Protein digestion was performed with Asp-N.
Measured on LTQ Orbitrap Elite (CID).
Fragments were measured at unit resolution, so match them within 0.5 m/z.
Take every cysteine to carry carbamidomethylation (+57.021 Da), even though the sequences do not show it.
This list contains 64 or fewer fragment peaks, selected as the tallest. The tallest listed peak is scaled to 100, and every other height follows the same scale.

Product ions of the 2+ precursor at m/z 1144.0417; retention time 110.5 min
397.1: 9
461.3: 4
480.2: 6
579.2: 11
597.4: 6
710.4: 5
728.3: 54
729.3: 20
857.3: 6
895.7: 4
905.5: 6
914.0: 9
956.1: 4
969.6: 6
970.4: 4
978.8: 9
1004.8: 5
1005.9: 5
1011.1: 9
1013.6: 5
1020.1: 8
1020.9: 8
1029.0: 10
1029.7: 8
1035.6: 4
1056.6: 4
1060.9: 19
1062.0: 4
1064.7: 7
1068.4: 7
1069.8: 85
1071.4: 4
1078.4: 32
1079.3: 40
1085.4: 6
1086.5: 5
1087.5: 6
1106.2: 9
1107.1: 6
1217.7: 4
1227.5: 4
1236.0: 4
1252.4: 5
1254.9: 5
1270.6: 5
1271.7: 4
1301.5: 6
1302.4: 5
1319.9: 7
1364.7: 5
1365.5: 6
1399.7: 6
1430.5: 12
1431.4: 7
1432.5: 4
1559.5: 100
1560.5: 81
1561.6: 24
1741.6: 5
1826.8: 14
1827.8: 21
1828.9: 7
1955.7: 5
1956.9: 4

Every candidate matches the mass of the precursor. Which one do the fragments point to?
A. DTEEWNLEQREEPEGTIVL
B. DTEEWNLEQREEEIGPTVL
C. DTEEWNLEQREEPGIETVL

Selected: C, DTEEWNLEQREEPGIETVL.

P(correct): 0.99
Peaks accounted for:
- b12, 1559.5
- b12 13C, 1560.5
- y7, 728.3
- b18++, 1078.4
- y7 13C, 729.3
- b15, 1826.8
- b11, 1430.5
- b17++, 1029.0
- b16++, 978.8
- b15++, 914.0
- b11 13C, 1431.4
- b10, 1301.5
- y12, 1399.7
- y8, 857.3
- y11, 1270.6
- b16, 1955.7
- y7-H2O, 710.4
- b10 13C, 1302.4
- y11 13C, 1271.7
- y4, 461.3